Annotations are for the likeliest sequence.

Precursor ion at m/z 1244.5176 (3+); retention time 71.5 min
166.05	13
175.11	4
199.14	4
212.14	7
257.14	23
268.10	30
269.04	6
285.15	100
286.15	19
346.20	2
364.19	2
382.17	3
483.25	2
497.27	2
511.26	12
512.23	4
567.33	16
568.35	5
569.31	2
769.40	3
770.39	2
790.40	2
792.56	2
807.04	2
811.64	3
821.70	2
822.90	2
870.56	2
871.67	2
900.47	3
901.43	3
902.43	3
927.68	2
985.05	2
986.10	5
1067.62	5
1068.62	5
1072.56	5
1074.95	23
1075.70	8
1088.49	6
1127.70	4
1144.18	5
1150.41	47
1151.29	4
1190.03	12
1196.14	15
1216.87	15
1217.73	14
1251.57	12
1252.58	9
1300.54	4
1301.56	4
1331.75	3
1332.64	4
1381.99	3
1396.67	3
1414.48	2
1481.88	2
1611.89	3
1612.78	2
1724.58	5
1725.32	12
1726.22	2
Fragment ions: 285.15 b2+, 268.10 b2-NH3+, 257.14 a2+, 567.33 y5+, 1216.87 y21++, 511.26 b4+, 1251.57 y11+, 1252.58 y11+ 13C, 1088.49 y10+, 568.35 y5+ 13C, 1300.54 b11+, 1301.56 b11+ 13C, 175.11 y1+, 512.23 b4+ 13C, 1331.75 y23++, 900.47 y8+, 769.40 y7+, 382.17 b3+
Peptide: FHPEPYGLEDDQRSMGYDDLDYGMMSDYGTAR
Certainty: fairly confident
Other candidates: n/a
Modified residues: none | Molecular formula: C160H227N41O57S3 | Calculated mass: 3730.5287 Da | Precursor mass error: +0.6 ppm | Cleavages seen: 11 of 31 | Residues the ladder does not order: F1-H2, P5-E9, Q12-D21, G23-M24, S26-D27, Y28-A31

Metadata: Sample species: Mus musculus. The sample: strain: TX1072 female embryonic stem cell line or derived clone; material: embryonic stem cell nuclear extract; extract: anti-FLAG immunoprecipitation, on-bead digest. The protease here was trypsin. Spectra were recorded on Orbitrap Fusion using HCD fragmentation. Expect fragment mass errors of up to 0.5 m/z.